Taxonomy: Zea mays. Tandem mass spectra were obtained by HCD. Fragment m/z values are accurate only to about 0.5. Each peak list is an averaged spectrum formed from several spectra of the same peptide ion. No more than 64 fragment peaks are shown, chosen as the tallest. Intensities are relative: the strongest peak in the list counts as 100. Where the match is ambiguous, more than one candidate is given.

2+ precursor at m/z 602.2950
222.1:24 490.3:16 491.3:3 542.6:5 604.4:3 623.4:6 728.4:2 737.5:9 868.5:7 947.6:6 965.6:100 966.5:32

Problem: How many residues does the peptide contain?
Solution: 10 residues.

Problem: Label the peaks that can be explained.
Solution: 222.1 = b2-NH3 | 623.4 = y5 | 728.4 = b6 | 737.5 = y6 | 868.5 = y7 | 947.6 = y8-H2O | 965.6 = y8 | 966.5 = y8 13C

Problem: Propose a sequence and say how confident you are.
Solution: THPMNFLSEK
Certainty: 99%

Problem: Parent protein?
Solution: Alcohol dehydrogenase 2 (ADH2, P04707), residues 306 to 315.

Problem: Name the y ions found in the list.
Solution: y5, y6, y7 and y8.

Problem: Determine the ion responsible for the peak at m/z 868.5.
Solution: That's y7 at m/z 868.5, in other words the last 7 residues (MNFLSEK), charge 1+.

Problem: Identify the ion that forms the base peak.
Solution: At m/z 965.6 the ion is y8, which denotes the last 8 residues (PMNFLSEK), charge 1+.